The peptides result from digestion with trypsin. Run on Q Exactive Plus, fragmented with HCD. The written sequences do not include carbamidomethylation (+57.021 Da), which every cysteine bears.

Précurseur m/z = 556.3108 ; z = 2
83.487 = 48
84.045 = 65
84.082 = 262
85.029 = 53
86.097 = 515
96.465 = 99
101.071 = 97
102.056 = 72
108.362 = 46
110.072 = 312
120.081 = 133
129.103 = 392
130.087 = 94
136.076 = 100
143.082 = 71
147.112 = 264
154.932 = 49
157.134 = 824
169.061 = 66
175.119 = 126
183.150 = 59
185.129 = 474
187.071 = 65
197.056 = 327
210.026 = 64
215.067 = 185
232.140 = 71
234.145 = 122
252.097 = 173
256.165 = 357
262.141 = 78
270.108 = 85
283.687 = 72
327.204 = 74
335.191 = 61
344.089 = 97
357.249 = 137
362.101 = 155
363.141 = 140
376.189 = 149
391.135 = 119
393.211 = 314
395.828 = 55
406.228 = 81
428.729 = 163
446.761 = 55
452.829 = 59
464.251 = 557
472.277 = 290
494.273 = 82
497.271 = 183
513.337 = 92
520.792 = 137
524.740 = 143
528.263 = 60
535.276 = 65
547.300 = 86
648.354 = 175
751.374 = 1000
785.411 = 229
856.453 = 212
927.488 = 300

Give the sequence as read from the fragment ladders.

Precursor m/z 556.3108, charge 2+, neutral mass 1110.607 Da.

y ions: C-terminus first, starting mass water plus a proton (19.018):
y1 147.112: +128.094 = K
y2 234.145: +87.033 = S
y3 335.191: +101.046 = T
y4 406.228: +71.037 = A
y5 535.276: +129.048 = E
y6 648.354: +113.078 = L/I
y7 785.411: +137.057 = H
y8 856.453: +71.042 = A
y9 927.488: +71.035 = A
Delta mass, final y ion to intact peptide (MH+): 184.13 = a gap consistent with A + L/I

Here is the b series, read from the N-terminus and starting from a proton (1.007):
b2 185.129: +184.122 = a gap consistent with A + L/I
b3 256.165: +71.036 = A
b4 327.204: +71.039 = A

Result: [184.122 Da]AAHLEATSK, incomplete where a mass is shown. I and L are not distinguished.

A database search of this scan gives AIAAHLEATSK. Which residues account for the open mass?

184.122: AI, 184.121 by calculation
Total: 1110.603 Da calculated, 1110.607 Da from the precursor.

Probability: 99%
Ions assigned: [(147.112, "y1"), (234.145, "y2"), (335.191, "y3"), (406.228, "y4"), (535.276, "y5"), (648.354, "y6"), (785.411, "y7"), (393.211, "y7++"), (856.453, "y8"), (428.729, "y8++"), (927.488, "y9"), (464.251, "y9++"), (520.792, "y10++"), (185.129, "b2"), (256.165, "b3"), (327.204, "b4"), (129.103, "y1-H2O"), (130.087, "y1-NH3"), (157.134, "a2"), (547.300, "p-H2O++"), (143.082, "internal AA"), (84.045, "imm. E-H2O"), (84.082, "imm. K-NH3"), (86.097, "imm. L/I"), (102.056, "imm. E"), (110.072, "imm. H")]